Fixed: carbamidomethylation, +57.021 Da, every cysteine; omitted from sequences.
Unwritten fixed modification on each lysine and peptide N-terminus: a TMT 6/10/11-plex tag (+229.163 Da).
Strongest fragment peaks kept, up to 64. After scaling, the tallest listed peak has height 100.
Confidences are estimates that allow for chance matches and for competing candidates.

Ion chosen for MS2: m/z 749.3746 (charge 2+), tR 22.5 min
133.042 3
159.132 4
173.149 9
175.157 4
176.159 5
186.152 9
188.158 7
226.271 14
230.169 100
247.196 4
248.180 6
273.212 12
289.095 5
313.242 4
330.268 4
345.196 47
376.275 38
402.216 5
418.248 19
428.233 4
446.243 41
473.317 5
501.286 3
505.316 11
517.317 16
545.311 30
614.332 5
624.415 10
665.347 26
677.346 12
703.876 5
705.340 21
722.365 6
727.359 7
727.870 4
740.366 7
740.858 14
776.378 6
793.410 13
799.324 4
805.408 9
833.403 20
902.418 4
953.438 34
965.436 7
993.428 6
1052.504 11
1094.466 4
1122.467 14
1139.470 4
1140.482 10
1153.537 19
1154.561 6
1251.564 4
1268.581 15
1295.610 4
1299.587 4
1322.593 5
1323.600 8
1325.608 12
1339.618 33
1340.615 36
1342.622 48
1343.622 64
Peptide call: DTVCQCEK, 99%
Intensity explained: 55%; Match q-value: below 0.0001; Protein: Tumor necrosis factor receptor superfamily member 10D (TNFRSF10D, Q9UBN6); Organism: Homo sapiens; Neutral mass: 1496.735 Da
Ion assignments:
m/z 133.042: immonium C(cam)
m/z 230.169: intact tag
m/z 289.095: int. CQ
m/z 345.196: b1
m/z 376.275: y1
m/z 418.248: a2
m/z 428.233: b2-H2O
m/z 446.243: b2
m/z 505.316: y2
m/z 517.317: a3
m/z 545.311: b3
m/z 665.347: y3
m/z 677.346: a4
m/z 705.340: b4
m/z 740.366: p-H2O^2
m/z 740.858: p-NH3^2
m/z 776.378: y4-NH3
m/z 793.410: y4
m/z 805.408: a5
m/z 833.403: b5
m/z 953.438: y5
m/z 965.436: a6
m/z 993.428: b6
m/z 1052.504: y6
m/z 1122.467: b7

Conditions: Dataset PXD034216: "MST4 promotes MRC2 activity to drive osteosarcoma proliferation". This sample is of Homo sapiens origin. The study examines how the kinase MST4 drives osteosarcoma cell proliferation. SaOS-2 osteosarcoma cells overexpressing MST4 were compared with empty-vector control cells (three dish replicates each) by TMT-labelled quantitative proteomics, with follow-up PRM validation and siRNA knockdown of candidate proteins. Conditions of this sample: strain: SaOS-2; material: osteosarcoma cells; tmt mix: MST4 overexpression and empty vector control, three replicates each. Cleavage enzyme: trypsin. For these measurements the instrument was Orbitrap Fusion and fragmentation was done by HCD.